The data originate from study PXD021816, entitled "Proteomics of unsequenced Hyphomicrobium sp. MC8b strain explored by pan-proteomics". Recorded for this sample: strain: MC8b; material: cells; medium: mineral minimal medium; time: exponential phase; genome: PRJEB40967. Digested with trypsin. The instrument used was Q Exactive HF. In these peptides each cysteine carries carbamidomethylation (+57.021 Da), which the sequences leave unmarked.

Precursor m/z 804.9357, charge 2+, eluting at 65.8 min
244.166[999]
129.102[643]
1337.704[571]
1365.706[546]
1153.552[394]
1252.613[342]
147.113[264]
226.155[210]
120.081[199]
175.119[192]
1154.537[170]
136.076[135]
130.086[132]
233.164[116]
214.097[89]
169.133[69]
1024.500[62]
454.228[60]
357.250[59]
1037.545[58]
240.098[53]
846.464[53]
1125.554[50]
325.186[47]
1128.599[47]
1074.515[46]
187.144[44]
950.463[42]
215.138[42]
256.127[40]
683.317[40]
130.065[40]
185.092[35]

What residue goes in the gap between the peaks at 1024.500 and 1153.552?
A residue mass of 129.043, that of glutamate (E), matches the observed gap of 129.052.

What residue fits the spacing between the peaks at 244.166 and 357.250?
The gap is 113.084, which matches leucine or isoleucine (L/I), residue mass 113.084.

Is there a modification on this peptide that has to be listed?
Yes. Present: cyclisation to pyroglutamate on the N-terminus.

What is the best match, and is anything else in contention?
[-17.0265]-QQLTGELRDEVLPK 99%

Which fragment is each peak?
ion	m/z
y1-H2O	129.102
y1-NH3	130.086
y1	147.113
internal LT-CO	187.144
internal LT	215.138
y2-H2O	226.155
b2	240.098
y2	244.166
a3	325.186
y3	357.250
b4	454.228
b9	1024.500
a10	1125.554
b10	1153.552
b11	1252.613
a12	1337.704
b12	1365.706

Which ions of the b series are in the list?
b2, b4, b9, b10, b11 and b12.

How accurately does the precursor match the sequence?
A theoretical m/z of 804.9332 puts the error at +3.1 ppm.